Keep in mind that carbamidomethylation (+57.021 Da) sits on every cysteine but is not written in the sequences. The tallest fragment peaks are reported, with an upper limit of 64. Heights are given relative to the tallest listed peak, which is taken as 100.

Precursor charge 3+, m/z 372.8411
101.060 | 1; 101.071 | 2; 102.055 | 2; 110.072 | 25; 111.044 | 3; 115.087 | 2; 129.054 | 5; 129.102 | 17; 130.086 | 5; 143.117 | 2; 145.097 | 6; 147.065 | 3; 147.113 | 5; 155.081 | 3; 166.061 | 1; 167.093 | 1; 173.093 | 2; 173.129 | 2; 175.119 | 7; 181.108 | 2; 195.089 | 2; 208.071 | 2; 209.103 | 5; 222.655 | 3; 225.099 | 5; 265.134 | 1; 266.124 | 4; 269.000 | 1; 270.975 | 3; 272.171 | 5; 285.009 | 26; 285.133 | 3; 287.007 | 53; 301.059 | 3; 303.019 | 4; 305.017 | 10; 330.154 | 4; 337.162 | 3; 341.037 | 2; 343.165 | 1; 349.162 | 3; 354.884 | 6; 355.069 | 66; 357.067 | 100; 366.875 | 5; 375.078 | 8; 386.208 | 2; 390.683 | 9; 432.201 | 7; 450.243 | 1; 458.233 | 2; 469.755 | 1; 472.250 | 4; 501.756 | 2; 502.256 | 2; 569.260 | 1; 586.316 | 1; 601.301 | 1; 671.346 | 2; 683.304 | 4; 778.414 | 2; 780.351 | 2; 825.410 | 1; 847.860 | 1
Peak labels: a2 = 101.071, immonium H = 110.072, y1 = 175.119, b3 = 266.124, y2 = 272.171, y4^2 = 285.133, y9^3 = 330.154, b4 = 337.162, b8^2 = 343.165, y10^3 = 349.162, y7^2 = 390.683, y3 = 432.201, y4 = 569.260, y6 = 683.304, y7 = 780.351
Possible identities: {"AGHAPGGHCPR": "secure, 99%"}
Mods: only the fixed ones
Calculated monoisotopic mass: 1115.5043 Da
Mass error: -2.5 ppm
Share of listed intensity explained: 17%
Cleavages seen: 9 of 10
From protein: Selenocysteine-specific elongation factor (Eefsec, Q9JHW4)

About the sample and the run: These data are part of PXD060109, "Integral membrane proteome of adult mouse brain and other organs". Sample source (organism): Mus musculus. The sample: genotype: wild type; material: spleen; extract: integral membrane fraction (carbonate-extracted); time: adult. The peptides result from digestion with trypsin.